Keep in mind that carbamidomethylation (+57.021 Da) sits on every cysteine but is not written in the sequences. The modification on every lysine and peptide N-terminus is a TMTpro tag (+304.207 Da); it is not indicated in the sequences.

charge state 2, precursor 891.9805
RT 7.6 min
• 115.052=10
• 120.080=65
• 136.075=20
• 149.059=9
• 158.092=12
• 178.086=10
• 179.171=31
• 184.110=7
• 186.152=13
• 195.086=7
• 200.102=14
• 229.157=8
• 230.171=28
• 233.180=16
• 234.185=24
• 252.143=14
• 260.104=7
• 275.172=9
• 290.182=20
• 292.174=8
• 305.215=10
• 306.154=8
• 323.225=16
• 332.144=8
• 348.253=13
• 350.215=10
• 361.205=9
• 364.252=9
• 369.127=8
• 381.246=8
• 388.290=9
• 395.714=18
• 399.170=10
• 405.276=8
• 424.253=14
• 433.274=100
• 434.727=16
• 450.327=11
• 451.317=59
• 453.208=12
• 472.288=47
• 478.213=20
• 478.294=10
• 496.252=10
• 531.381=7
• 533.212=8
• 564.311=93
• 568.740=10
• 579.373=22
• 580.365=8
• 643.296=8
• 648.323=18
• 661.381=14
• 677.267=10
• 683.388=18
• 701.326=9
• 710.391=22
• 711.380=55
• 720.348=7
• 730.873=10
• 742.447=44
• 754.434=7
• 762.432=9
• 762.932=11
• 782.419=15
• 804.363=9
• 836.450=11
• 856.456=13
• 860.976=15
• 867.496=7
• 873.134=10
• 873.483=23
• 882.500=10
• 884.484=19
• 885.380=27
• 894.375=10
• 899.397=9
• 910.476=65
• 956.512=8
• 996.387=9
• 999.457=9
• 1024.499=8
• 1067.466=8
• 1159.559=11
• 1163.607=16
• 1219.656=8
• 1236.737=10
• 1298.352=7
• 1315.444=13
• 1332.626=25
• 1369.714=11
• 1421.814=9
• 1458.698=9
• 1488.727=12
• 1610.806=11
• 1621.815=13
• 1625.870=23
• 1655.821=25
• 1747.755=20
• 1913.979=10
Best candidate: QMFAQMYQK
Assignment confidence: 99%
Alternative assignments: none
Mods: only the fixed ones
Molecular formula: C68[13C]14H129N15[15N]4O20S2
Theoretical neutral mass: 1781.9454 Da
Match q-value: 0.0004
Protein: Annexin A7 (ANXA7, P20073)
Position in protein: 456-464
Species: Homo sapiens
Assignments: 120.080 = immonium F, 136.075 = immonium Y, 305.215 = intact tag, 405.276 = a_1, 433.274 = b_1, 451.317 = y_1, 478.213 = int(MFAQ), 564.311 = b_2, 579.373 = y_2, 683.388 = a_3, 711.380 = b_3, 742.447 = y_3, 782.419 = b_4, 856.456 = y_4-NH3, 873.483 = y_4, 910.476 = b_5, 1024.499 = b_6-NH3, 1219.656 = y_7, 1332.626 = b_8

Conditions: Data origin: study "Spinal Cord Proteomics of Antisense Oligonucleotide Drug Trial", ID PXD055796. Source species: Homo sapiens. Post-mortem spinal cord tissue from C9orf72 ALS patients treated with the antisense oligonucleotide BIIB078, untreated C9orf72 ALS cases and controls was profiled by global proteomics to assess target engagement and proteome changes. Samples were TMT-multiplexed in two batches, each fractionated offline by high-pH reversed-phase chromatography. Recorded for this sample: run type: fraction series; material: spinal cord tissue; extract: high-pH reversed-phase peptide fraction; fraction: 28. Proteolytic enzyme: trypsin. The peptide ions were fragmented by HCD; the mass spectrometer was Orbitrap Astral.